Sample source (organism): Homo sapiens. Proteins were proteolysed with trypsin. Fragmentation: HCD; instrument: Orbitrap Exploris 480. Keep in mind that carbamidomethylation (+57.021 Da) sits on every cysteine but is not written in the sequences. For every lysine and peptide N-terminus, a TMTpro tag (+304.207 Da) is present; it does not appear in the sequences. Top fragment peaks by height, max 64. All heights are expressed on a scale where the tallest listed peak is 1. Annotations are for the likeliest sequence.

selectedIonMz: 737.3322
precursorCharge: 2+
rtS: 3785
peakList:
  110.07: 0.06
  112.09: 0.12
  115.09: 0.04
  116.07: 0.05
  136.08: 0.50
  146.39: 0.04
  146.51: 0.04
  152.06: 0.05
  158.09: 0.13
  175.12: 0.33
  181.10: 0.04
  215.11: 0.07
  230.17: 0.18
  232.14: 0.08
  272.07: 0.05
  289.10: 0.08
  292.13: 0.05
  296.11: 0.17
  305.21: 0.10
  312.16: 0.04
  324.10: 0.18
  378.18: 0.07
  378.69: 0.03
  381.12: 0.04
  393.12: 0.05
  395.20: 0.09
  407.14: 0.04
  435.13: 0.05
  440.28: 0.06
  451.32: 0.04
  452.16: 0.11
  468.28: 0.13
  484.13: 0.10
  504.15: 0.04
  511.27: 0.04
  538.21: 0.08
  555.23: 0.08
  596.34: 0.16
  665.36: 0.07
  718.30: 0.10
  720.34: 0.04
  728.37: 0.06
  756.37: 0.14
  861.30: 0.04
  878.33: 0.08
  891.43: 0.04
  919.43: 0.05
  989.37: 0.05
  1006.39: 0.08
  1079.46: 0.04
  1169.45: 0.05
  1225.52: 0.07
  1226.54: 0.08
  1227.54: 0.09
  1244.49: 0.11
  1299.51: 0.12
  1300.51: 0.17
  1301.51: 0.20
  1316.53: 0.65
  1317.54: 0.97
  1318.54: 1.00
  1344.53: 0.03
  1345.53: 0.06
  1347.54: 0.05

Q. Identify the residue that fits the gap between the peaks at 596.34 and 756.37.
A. Observed 160.03, residue mass 160.03, matched to cysteine (C) with carbamidomethylation.

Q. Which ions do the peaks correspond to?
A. 175.12 (y1) | 232.14 (y2) | 395.20 (y3) | 555.23 (y4) | 718.30 (y5) | 878.33 (y6) | 1006.39 (y7) | 468.28 (b1) | 596.34 (b2) | 756.37 (b3) | 919.43 (b4) | 1079.46 (b5) | 158.09 (y1-NH3) | 215.11 (y2-NH3) | 378.18 (y3-NH3) | 538.21 (y4-NH3) | 861.30 (y6-NH3) | 989.37 (y7-NH3) | 440.28 (a1) | 728.37 (a3) | 891.43 (a4) | 381.12 (internal CYG) | 452.16 (internal QCY) | 484.13 (internal CYC) | 112.09 (imm(R-NH3)) | 136.08 (imm(Y)) | 305.21 (whole tag)

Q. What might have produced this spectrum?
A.
  YQCYCYGR (confident)

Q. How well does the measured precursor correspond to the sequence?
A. Calc. m/z 737.3323, error -0.2 ppm.